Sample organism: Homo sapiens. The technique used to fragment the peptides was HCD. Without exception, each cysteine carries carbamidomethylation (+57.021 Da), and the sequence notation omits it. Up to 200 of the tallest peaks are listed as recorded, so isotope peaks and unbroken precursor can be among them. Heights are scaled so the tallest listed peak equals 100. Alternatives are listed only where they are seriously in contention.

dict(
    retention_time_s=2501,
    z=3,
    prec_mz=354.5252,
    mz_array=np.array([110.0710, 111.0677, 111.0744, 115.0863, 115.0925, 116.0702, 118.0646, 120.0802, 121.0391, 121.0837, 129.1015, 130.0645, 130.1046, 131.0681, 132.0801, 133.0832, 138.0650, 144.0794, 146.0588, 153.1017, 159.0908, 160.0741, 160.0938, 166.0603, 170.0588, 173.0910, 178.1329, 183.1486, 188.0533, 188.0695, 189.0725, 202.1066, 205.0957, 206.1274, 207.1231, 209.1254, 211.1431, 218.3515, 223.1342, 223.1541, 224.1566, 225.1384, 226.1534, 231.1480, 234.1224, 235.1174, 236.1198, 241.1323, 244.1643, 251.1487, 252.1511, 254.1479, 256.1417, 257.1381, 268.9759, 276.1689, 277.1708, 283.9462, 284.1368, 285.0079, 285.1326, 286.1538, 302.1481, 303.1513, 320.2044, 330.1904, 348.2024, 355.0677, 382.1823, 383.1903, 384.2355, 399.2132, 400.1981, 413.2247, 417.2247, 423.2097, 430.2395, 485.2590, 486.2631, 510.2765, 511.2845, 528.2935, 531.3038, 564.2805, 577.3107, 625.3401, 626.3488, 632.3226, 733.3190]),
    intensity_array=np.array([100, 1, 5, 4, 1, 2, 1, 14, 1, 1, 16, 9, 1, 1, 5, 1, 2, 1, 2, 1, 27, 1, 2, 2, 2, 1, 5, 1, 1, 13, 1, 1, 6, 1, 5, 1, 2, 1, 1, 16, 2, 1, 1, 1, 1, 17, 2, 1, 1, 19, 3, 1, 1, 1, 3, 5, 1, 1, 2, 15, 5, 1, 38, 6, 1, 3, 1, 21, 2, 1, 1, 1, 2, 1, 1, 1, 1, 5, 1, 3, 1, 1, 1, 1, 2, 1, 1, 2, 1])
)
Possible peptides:
- HLPHFKPW (0.99)
Calculated monoisotopic mass: 1060.5607 Da; Matched intensity: 71%; Cleavages seen: 6 of 7; Source protein: START domain-containing protein 10 (STARD10, Q9Y365); Position in protein: 229-236; Protein's organism: Homo sapiens; Order taken from the database: H1-L2
Ions assigned:
| m/z | ion |
|---|---|
| 205.0957 | y1 |
| 302.1481 | y2 |
| 430.2395 | y3 |
| 577.3107 | y4 |
| 251.1487 | b2 |
| 348.2024 | b3 |
| 485.2590 | b4 |
| 632.3226 | b5 |
| 284.1368 | y2-H2O |
| 330.1904 | b3-H2O |
| 223.1541 | a2 |
| 320.2044 | a3 |
| 183.1486 | int(LP-CO) |
| 207.1231 | int(PH-CO) |
| 211.1431 | int(LP) |
| 226.1534 | int(KP) |
| 235.1174 | int(PH) |
| 257.1381 | int(HF-CO) |
| 276.1689 | int(FK) |
| 285.1326 | int(HF) |
| 382.1823 | int(PHF) |
| 413.2247 | int(HFK) |
| 510.2765 | int(PHFK) |
| 110.0710 | immonium H |
| 120.0802 | immonium F |
| 159.0908 | immonium W |
| 111.0744 | immonium H 13C |
| 121.0837 | immonium F 13C |
| 160.0938 | immonium W 13C |
| 224.1566 | a2 13C |
| 236.1198 | int(PH) 13C |
| 252.1511 | b2 13C |
| 277.1708 | int(FK) 13C |
| 303.1513 | y2 13C |
| 486.2631 | b4 13C |
| 511.2845 | int(PHFK) 13C |